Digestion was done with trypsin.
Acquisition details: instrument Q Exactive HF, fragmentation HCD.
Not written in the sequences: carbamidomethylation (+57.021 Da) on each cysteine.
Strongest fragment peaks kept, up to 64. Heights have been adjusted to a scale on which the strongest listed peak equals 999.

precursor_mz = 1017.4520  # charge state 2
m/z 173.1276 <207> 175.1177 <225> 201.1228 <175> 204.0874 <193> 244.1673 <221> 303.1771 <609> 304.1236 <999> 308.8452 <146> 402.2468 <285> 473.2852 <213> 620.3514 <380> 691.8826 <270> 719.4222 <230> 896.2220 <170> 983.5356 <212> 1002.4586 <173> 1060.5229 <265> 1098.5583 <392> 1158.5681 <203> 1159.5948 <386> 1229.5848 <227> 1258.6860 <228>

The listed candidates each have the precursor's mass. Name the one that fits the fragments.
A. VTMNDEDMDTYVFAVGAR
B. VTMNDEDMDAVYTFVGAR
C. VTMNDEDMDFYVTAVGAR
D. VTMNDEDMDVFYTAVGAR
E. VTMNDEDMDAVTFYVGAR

Answer: A, VTMNDEDMDTYVFAVGAR.

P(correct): 99%
Peak labels: 173.1276: a2; 175.1177: y1; 201.1228: b2; 303.1771: y3; 402.2468: y4; 473.2852: y5; 620.3514: y6; 719.4222: y7; 983.5356: y9; 1098.5583: y10; 1229.5848: y11